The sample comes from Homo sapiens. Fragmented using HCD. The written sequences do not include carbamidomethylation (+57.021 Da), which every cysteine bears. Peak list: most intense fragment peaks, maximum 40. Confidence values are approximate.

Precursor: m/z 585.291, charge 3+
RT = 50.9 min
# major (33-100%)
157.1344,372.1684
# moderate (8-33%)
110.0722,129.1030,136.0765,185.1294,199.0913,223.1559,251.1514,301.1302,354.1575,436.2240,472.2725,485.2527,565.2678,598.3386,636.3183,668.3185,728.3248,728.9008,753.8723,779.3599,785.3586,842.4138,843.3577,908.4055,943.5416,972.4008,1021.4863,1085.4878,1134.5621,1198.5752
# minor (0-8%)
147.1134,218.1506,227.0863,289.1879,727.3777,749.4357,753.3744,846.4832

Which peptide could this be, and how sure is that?
AIAYHLLEDYEM[+15.9949]AAK (prob. 99%)

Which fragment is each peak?
mz,ion
110.0722,imm. H
129.1030,y1-H2O
136.0765,imm. Y
147.1134,y1
157.1344,a2
185.1294,b2
218.1506,y2
223.1559,internal HL-CO
251.1514,internal HL
289.1879,y3
301.1302,internal YH
372.1684,internal AYH
436.2240,y4
485.2527,internal IAYH
565.2678,y5
636.3183,y11-CH4SO++
668.3185,y11++
728.3248,y6
779.3599,y7-CH4SO
843.3577,y7
908.4055,y8-CH4SO
972.4008,y8
1021.4863,y9-CH4SO
1085.4878,y9
1198.5752,y10